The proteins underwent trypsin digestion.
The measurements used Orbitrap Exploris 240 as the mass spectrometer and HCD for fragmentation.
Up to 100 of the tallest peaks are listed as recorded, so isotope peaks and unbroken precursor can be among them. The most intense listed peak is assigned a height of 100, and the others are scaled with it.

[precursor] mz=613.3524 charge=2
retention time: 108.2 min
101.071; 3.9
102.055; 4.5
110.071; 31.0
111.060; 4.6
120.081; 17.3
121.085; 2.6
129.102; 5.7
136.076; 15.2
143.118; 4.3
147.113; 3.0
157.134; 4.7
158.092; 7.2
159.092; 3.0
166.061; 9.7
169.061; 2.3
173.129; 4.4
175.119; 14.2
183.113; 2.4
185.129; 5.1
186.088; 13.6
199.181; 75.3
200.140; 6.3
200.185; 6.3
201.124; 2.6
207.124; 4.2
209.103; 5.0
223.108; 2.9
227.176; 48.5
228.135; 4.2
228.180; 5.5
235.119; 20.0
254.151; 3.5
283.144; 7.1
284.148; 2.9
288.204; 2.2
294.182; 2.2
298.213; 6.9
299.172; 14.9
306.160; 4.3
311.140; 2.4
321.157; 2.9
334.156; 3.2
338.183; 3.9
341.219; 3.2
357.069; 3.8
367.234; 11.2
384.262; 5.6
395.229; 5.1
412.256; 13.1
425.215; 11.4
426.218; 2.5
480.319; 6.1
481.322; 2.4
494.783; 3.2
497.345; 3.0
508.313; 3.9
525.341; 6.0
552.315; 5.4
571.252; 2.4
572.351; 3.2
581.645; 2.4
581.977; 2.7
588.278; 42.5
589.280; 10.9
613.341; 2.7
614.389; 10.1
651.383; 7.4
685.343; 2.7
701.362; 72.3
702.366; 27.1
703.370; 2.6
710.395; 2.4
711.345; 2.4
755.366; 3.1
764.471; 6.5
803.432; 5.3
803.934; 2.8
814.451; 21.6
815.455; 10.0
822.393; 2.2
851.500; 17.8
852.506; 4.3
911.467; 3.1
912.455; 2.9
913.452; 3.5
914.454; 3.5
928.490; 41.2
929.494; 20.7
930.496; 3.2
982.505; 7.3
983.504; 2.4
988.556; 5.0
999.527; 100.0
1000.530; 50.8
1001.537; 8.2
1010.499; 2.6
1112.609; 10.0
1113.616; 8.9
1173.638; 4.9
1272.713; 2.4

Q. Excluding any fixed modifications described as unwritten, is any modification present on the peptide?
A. None to report.

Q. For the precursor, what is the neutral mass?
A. 1224.690 Da. Working: subtract the proton mass 1.00728 from the m/z, then multiply by 2.

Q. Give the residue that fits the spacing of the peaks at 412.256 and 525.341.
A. A gap of 113.085 fits leucine or isoleucine (L/I), residue mass 113.084.

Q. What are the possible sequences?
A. LLANILYSYR
ID confidence: firm, 99%

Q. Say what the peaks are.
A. y(1) (175.119), y(2) (338.183), y(3) (425.215), y(4) (588.278), y(5) (701.362), y(6) (814.451), y(7) (928.490), y(8) (999.527), y(9) (1112.609), b(2) (227.176), b(3) (298.213), b(4) (412.256), b(5) (525.341), y(1)-17 (158.092), y(2)-17 (321.157), y(4)-17 (571.252), y(7)-17 (911.467), y(8)-17 (982.505), b(4)-17 (395.229), b(5)-17 (508.313), a(2) (199.181), a(4) (384.262), a(5) (497.345), int LA-28 (157.134), int LA (185.129), int AN (186.088), int NI-28 (200.140), int NI (228.135), int LAN (299.172), int NIL (341.219), Imm-Y (136.076), a(2) 13C (200.185), b(2) 13C (228.180), y(3) 13C (426.218), y(4) 13C (589.280), y(5) 13C (702.366), y(5) 13C2 (703.370), y(6) 13C (815.455), y(7) 13C (929.494), y(7) 13C2 (930.496), y(8)-17 13C (983.504), y(8) 13C (1000.530), y(8) 13C2 (1001.537), y(9) 13C (1113.616)

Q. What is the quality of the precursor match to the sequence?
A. The error is +2.9 ppm relative to the theoretical m/z of 613.3506.

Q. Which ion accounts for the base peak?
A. m/z 999.527, ion y(8), the last 8 residues (ANILYSYR), charge 1+.